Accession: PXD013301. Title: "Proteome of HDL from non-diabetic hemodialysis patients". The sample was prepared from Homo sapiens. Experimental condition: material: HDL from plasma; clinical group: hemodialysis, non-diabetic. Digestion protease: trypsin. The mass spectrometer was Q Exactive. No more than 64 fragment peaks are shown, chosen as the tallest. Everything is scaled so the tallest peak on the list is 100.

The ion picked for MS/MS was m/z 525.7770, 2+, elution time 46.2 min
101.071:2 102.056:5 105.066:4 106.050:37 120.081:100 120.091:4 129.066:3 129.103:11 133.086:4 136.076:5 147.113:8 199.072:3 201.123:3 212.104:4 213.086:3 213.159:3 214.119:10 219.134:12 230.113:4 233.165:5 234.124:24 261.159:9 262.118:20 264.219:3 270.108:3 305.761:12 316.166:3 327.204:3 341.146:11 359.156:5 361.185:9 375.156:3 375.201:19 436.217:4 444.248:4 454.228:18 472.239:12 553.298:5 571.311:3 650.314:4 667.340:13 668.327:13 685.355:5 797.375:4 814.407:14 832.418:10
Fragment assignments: 106.050 [y1] | 219.134 [y2] | 129.066 [b2] | 230.113 [b3] | 359.156 [b4] | 472.239 [b5] | 571.311 [b6] | 685.355 [b7] | 832.418 [b8] | 201.123 [y2-H2O] | 212.104 [b3-H2O] | 341.146 [b4-H2O] | 454.228 [b5-H2O] | 553.298 [b6-H2O] | 667.340 [b7-H2O] | 668.327 [b7-NH3] | 814.407 [b8-H2O] | 101.071 [a2] | 444.248 [a5] | 213.159 [int. LV] | 214.119 [int. VN] | 233.165 [int. FL-CO] | 234.124 [int. NF-CO] | 261.159 [int. FL] | 262.118 [int. NF] | 327.204 [int. LVN] | 361.185 [int. VNF] | 375.201 [int. NFL] | 102.056 [imm. E] | 120.081 [imm. F]
Suggested sequence: AGTELVNFLS, very high
PTMs: none
Calculated monoisotopic mass: 1049.5393 Da
Mass error: +0.1 ppm
Intensity explained: 83%
Cleavages seen: 8 of 9
Species: Homo sapiens
Termini: one end was not made by the enzyme
Order taken from the database: A1-G2